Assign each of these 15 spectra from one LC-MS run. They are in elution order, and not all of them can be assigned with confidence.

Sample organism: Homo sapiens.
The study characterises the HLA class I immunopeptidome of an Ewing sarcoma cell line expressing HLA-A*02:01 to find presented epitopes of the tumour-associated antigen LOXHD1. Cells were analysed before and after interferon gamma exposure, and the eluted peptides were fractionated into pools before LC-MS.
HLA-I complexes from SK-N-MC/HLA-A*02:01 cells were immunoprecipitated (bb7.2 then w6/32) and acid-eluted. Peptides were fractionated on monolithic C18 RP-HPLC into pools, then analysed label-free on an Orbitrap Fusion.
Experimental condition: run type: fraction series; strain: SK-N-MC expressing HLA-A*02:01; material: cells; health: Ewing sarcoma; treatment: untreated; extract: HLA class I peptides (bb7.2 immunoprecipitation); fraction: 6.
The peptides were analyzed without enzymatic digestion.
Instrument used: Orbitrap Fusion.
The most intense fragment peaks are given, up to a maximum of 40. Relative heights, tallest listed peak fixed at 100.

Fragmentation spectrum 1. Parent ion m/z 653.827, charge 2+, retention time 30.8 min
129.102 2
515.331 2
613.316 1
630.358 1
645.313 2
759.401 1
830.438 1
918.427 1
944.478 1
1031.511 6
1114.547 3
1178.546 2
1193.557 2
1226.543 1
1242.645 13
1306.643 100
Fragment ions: 515.33 y4, 630.36 y5, 645.31 prec-NH3 2+, 759.40 y6, 830.44 y7, 944.48 y8, 1031.51 y9, 1114.55 y10-CH4SO, 1178.55 y10, 1306.64 prec
Matches:
#1 KM(ox)SNAEDLNRL (90%)
Molecular formula: C52H91N17O20S
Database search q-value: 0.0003
Taxon: Homo sapiens
Observed mass: 1305.639 Da

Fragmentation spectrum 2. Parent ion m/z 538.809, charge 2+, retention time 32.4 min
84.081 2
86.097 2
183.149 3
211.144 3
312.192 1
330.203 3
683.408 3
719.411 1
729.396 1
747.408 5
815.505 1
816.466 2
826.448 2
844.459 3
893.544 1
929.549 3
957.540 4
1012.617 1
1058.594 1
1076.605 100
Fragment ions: 84.08 immonium K-NH3, 86.10 immonium L/I, 312.19 y3-H2O, 330.20 y3, 683.41 b6-CH4SO, 719.41 a6, 729.40 b6-H2O, 747.41 b6, 816.47 a7, 826.45 b7-H2O, 844.46 b7, 893.54 b8-CH4SO, 929.55 a8, 957.54 b8, 1076.61 prec
Matches:
#1 KM(ox)KETIPLT (70%)
#2 LSM(ox)SKALPLT (20%)
More than one peptide fits the precursor and some of the fragments.
Observed mass: 1075.603 Da

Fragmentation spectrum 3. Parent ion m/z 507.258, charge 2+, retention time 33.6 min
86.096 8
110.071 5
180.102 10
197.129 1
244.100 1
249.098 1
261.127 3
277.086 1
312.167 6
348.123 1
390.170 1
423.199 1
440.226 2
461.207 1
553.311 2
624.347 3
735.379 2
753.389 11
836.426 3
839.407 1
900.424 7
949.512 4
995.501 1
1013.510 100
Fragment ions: 86.10 immonium L/I, 110.07 immonium H, 197.13 b2-CH4SO, 261.13 b2, 312.17 y3, 348.12 internal M(ox)EA, 390.17 b3, 423.20 y4-NH3, 440.23 y4, 461.21 b4, 553.31 y5, 624.35 y6, 735.38 y7-H2O, 753.39 y7, 836.43 y8-CH4SO, 839.41 b7, 900.42 y8, 1013.51 prec
Matches:
#1 IM(ox)EAIQHGV (99%)
Molecular formula: C43H72N12O14S
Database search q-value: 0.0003
Taxon: Homo sapiens
Observed mass: 1012.501 Da

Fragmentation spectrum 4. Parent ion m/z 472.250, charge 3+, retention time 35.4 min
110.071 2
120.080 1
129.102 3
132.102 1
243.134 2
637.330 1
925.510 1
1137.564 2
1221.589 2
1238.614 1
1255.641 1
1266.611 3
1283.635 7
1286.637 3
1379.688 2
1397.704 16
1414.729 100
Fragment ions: 110.07 immonium H, 120.08 immonium F, 132.10 y1, 243.13 y2-H2O, 637.33 b5, 1137.56 b9-NH3, 1255.64 a10, 1266.61 b10-NH3, 1283.64 b10, 1286.64 y10, 1414.73 prec
Matches:
#1 KLEEHFKNQEL (90%)
Molecular formula: C63H99N17O20
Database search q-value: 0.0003
Taxon: Homo sapiens
Observed mass: 1413.728 Da

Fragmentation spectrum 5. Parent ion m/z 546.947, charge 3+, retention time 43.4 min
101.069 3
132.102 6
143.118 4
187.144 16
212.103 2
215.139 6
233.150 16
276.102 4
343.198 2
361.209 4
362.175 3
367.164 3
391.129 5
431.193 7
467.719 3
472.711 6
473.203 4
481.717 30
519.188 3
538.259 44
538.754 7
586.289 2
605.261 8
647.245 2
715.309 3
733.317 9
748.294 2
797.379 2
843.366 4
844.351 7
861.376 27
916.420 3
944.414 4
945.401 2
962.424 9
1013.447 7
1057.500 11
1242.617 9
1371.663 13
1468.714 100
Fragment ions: 132.10 y1, 143.12 a2, 343.20 y3, 586.29 y11 2+, 1242.62 y12, 1371.66 y13, 1468.71 y14
Matches:
#1 GLPEAAGARDSRDNPL (90%)
Molecular formula: C67H111N23O25
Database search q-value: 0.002
Taxon: Homo sapiens
Observed mass: 1637.819 Da
Probably mixed in: TLM(ox)QDQQTL (2+, m/z 547.26): 215.14 b2, 233.15 y2, 361.21 y3, 362.18 b3, 605.26 b5, 733.32 b6, 861.38 b7, 962.42 b8

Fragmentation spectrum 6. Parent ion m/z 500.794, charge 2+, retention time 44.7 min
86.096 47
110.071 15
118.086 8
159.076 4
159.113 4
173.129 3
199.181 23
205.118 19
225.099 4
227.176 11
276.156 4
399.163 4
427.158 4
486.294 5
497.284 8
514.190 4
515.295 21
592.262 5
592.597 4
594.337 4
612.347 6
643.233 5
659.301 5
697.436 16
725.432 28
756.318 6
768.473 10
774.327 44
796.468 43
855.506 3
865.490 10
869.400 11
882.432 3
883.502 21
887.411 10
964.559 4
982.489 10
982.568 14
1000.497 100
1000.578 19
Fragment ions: 86.10 immonium L/I, 118.09 y1, 205.12 y2, 276.16 y3, 486.29 y5, 497.28 b5-H2O, 515.30 b5, 594.34 b6-H2O, 612.35 b6, 697.44 a7, 725.43 b7, 768.47 a8, 796.47 b8, 855.51 a9, 865.49 b9-H2O, 883.50 b9, 1000.58 prec
Matches:
#1 RTVGTPIASV (99%)
Molecular formula: C43H77N13O14
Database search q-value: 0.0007
Taxon: Homo sapiens
Observed mass: 999.573 Da

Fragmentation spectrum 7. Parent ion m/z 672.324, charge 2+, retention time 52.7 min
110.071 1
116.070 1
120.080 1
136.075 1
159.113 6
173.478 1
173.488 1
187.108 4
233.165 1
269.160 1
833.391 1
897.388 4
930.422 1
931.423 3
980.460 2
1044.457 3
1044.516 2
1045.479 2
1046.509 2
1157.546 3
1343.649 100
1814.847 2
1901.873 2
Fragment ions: 110.07 immonium H, 120.08 immonium F, 159.11 a2, 187.11 b2, 269.16 y2, 833.39 y7-CH4SO, 897.39 y7, 980.46 y8-CH4SO, 1044.46 y8, 1157.55 y9, 1343.65 prec
Matches:
#1 SVLFDTM(ox)QHHL (90%)
Molecular formula: C59H90N16O18S
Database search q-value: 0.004
Taxon: Homo sapiens
Observed mass: 1342.633 Da

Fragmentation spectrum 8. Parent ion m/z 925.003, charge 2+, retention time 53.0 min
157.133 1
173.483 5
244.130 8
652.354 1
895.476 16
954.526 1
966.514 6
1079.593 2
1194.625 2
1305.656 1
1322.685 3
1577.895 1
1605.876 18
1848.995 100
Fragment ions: 157.13 a2, 244.13 y2, 652.35 internal PQQRAA, 895.48 y8, 954.53 b9, 966.51 y9, 1079.59 y10, 1194.63 y11, 1305.66 y12-NH3, 1322.69 y12, 1605.88 b15, 1849.00 prec
Matches:
#1 ALITQQDLAPQQRAAPQ (90%)
Molecular formula: C79H133N25O26
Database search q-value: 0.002
Taxon: Homo sapiens
Observed mass: 1847.991 Da

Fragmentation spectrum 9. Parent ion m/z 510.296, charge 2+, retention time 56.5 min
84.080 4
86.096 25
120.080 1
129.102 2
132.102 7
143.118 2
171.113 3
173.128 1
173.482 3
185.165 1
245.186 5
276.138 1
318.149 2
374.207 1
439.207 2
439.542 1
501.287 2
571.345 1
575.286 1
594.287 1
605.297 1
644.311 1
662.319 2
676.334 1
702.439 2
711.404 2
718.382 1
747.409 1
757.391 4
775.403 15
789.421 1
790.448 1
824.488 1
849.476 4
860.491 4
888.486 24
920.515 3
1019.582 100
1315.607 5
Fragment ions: 84.08 immonium K-NH3, 86.10 immonium L/I, 132.10 y1, 143.12 a2, 171.11 b2, 245.19 y2, 276.14 internal M(ox)K, 318.15 b3, 501.29 prec-H2O 2+, 575.29 b5, 644.31 b6-H2O, 662.32 b6, 702.44 y6, 711.40 b7-CH4SO, 747.41 a7, 757.39 b7-H2O, 775.40 b7, 824.49 b8-CH4SO, 849.48 y7, 860.49 a8, 888.49 b8, 920.52 y8, 1019.58 prec
Matches:
#1 VAM(ox)KESLLL (99%)
Molecular formula: C45H82N10O14S
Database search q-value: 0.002
Taxon: Homo sapiens
Observed mass: 1018.577 Da

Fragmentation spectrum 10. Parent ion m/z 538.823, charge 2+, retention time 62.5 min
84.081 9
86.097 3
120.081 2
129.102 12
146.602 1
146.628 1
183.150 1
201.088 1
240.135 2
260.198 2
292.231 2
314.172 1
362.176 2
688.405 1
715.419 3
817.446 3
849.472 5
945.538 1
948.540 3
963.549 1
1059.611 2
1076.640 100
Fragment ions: 84.08 immonium K-NH3, 86.10 immonium L/I, 120.08 immonium F, 260.20 y2, 688.41 b6, 817.45 b7, 849.47 y7, 945.54 b8, 948.54 y8, 1076.64 prec
Matches:
#1 KVAELFEKL (90%)
Molecular formula: C51H85N11O14
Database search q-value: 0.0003
Taxon: Homo sapiens
Observed mass: 1075.631 Da

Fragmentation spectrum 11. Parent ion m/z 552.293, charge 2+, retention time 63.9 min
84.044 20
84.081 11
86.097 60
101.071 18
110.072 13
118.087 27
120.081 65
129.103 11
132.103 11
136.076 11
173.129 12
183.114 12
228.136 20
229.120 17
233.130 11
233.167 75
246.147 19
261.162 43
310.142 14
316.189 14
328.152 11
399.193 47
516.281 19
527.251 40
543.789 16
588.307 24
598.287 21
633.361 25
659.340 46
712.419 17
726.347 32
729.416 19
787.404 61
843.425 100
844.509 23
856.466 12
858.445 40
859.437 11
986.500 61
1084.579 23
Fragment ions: 84.04 immonium E-H2O, 86.10 immonium L/I, 101.07 immonium Q, 118.09 y1, 120.08 immonium F, 228.14 y2-H2O, 229.12 y2-NH3, 233.17 a2, 246.15 y2, 261.16 b2, 310.14 internal PTE-H2O, 328.15 internal PTE, 399.19 internal PTEA, 516.28 y5, 527.25 internal PTEAQ, 588.31 b5, 598.29 internal PTEAQA, 659.34 b6, 787.40 b7, 843.43 y8, 858.45 b8, 986.50 b9
Matches:
#1 FLPTEAQAQV (99%)
Molecular formula: C50H78N12O16
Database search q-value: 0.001
Taxon: Homo sapiens
Observed mass: 1102.571 Da

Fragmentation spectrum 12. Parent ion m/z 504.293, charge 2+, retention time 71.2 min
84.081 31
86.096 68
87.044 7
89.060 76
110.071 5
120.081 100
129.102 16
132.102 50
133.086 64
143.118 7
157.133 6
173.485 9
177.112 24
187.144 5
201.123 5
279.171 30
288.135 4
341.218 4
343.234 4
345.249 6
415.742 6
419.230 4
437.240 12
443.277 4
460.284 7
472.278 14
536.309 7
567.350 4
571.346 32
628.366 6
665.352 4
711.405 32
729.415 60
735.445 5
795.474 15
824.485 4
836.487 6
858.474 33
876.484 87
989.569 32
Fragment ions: 84.08 immonium K-NH3, 86.10 immonium L/I, 120.08 immonium F, 132.10 y1, 279.17 y2, 343.23 b3, 472.28 b4, 536.31 y4, 665.35 y5, 711.41 b6-H2O, 729.42 b6, 858.47 b7-H2O, 876.48 b7
Matches:
#1 KLTEKEFI (80%)
Observed mass: 1006.571 Da

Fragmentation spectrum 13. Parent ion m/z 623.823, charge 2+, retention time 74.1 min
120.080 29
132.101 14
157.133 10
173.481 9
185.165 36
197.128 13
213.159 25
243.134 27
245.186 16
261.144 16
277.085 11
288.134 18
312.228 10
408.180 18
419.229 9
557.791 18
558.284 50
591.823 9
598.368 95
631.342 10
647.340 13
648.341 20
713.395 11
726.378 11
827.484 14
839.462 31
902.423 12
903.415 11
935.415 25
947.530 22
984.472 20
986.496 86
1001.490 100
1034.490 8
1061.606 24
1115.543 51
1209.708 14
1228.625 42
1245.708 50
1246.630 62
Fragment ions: 132.10 y1, 185.17 a2, 213.16 b2, 243.13 y2-H2O, 261.14 y2, 312.23 b3, 408.18 y3, 591.82 prec-CH4SO 2+, 726.38 b7, 839.46 b8, 935.42 y8, 986.50 b9, 1034.49 y9, 1115.54 b10, 1246.63 prec
Matches:
#1 VIVGNDQLM(ox)EI (99%)
Molecular formula: C53H91N13O19S
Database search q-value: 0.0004
Taxon: Homo sapiens
Observed mass: 1245.631 Da

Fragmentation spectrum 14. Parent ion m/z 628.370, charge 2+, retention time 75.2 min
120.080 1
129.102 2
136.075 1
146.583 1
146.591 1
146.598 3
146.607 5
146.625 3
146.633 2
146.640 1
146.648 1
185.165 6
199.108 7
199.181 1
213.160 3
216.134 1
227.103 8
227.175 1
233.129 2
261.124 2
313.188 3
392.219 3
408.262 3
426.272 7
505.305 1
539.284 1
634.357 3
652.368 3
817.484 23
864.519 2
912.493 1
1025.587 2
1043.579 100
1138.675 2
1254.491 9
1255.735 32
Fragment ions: 136.08 immonium Y, 185.17 a2, 199.11 internal PE-CO, 213.16 b2, 216.13 internal SK, 227.10 internal PE, 233.13 internal PY-CO, 261.12 internal PY, 313.19 internal PSK, 392.22 y3, 426.27 internal PSKL, 505.31 y4, 539.28 internal PEPSK, 652.37 internal PEPSKL, 817.48 y7, 864.52 b8, 1043.58 y9, 1255.74 prec
Matches:
#1 VIPEPSKLPYI (90%)
Molecular formula: C61H98N12O16
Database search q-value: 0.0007
Taxon: Homo sapiens
Observed mass: 1254.725 Da

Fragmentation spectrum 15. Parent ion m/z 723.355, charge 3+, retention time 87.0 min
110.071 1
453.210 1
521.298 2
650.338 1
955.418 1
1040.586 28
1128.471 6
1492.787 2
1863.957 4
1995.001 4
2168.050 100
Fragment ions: 110.07 immonium H, 453.21 internal HSLD, 1040.59 y8, 1128.47 b9, 1492.79 y12, 1863.96 y15, 1995.00 y16, 2168.05 prec
Matches:
#1 (ac)-MMEELHSLDPRRQELLE (90%)
Molecular formula: C91H150N26O31S2
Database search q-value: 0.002
Taxon: Homo sapiens
Observed mass: 2167.043 Da